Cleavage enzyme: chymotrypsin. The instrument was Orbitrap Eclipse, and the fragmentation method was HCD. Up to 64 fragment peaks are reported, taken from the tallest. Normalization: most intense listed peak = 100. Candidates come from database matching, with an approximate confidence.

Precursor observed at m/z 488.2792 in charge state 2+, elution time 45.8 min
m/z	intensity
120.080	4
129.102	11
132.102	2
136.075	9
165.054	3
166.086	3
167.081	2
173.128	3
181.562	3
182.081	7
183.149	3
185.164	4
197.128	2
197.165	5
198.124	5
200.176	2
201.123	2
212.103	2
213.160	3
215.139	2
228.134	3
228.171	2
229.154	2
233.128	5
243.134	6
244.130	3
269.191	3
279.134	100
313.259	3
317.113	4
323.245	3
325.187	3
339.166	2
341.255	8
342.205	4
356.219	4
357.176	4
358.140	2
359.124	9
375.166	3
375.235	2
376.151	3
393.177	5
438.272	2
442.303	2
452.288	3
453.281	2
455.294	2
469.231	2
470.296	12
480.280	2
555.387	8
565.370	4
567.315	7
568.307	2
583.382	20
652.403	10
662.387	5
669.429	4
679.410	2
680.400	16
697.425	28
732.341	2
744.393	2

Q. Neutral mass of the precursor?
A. 974.544 Da = 2 × (m/z − 1.00728).

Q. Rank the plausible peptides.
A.
- KVIEINPY, almost certain, 99%

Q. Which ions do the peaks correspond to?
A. 136.075 Imm-Y, 182.081 y1, 185.164 internal VI-CO, 200.176 a2, 212.103 internal NP, 213.160 internal VI, 215.139 internal IE-CO, 228.134 internal IN, 228.171 b2, 243.134 internal IE, 279.134 y2, 313.259 a3, 323.245 b3-H2O, 325.187 internal INP, 339.166 internal EIN-H2O, 341.255 b3, 342.205 internal VIE, 356.219 internal IEI, 357.176 internal EIN, 375.166 y3-H2O, 376.151 y3-NH3, 393.177 y3, 442.303 a4, 452.288 b4-H2O, 470.296 b4, 555.387 a5, 565.370 b5-H2O, 583.382 b5, 669.429 a6, 679.410 b6-H2O, 680.400 b6-NH3, 697.425 b6

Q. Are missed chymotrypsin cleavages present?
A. Zero.